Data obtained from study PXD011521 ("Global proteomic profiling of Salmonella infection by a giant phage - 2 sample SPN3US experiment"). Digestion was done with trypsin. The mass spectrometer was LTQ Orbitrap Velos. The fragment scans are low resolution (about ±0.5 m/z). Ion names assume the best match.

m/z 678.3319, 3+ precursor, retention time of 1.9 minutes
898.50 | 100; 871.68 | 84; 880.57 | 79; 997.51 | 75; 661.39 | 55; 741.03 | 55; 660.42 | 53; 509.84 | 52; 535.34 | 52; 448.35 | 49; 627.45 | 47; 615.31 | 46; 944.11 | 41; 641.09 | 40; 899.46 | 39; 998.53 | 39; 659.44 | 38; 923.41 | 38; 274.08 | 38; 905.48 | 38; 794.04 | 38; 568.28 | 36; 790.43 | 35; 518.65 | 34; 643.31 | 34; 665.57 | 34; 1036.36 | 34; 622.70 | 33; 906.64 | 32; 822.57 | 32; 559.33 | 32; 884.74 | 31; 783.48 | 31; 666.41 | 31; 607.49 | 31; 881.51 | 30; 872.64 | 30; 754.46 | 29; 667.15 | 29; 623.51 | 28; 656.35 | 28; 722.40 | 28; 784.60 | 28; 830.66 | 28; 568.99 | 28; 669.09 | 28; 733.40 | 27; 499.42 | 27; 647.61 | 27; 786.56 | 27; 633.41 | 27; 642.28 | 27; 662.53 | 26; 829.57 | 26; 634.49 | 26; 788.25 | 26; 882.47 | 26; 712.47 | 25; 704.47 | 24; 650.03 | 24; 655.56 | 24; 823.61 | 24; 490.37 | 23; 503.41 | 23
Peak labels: 274.08 is b2, 448.35 is y4, 490.37 is y9-H2O(2+), 499.42 is y9(2+), 518.65 is b9(2+), 535.34 is y5, 559.33 is b5 or b10-H2O(2+), 568.28 is b10(2+), 656.35 is y12(2+), 722.40 is b6, 741.03 is b13-H2O(2+), 783.48 is y7, 880.57 is y16(2+), 898.50 is y8, 899.46 is y8 iso1, 923.41 is b8, 944.11 is b17(2+), 997.51 is y9, 998.53 is y9 iso1
Proposed peptides:
- SWVDAYNSLVDTFSSLTK, probability 99%
Mods: none | Formula: C92H137N21O31 | Theoretical neutral mass: 2031.9789 Da | Mass error: -2.5 ppm | Share of listed intensity explained: 36% | Cleavages seen: 9 of 17 | Observed mass: 2031.974 Da | Order not fixed by the main ion series: S1-W2, V3-Y6, N7-S8, T12-F13, S15-T17